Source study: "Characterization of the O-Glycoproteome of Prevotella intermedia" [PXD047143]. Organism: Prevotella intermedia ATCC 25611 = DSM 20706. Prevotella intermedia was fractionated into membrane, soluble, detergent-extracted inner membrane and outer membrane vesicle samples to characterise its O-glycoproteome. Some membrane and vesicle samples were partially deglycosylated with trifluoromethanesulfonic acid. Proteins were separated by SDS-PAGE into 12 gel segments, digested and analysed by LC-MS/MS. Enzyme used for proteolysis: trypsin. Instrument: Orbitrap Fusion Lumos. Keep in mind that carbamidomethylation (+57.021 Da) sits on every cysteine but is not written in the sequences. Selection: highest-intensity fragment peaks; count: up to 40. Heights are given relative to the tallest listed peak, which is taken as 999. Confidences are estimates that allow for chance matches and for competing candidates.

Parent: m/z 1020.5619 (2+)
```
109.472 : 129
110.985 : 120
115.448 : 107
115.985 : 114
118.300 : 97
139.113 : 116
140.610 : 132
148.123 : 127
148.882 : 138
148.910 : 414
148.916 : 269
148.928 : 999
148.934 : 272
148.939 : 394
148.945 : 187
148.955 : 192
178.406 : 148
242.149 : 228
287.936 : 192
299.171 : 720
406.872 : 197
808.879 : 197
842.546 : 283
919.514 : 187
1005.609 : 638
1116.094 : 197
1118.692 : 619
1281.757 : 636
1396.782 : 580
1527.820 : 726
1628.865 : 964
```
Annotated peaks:
- 842.546: y7
- 1005.609: y8
- 1118.692: y9
- 1281.757: y10
- 1396.782: y11
- 1527.820: y12
- 1628.865: y13
- 299.171: b3
- 242.149: internal QL
Putative IDs: {"VAQLTMDYIYNIIILTR": "almost certain"}
Molecular formula: C94H154N22O26S
Error: -1.6 ppm
Matched intensity: 52%
Backbone bonds with an ion: 8 of 16
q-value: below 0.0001
Measured neutral mass: 2039.109 Da
Order not fixed by the main ion series: V1-Q3, N11-R17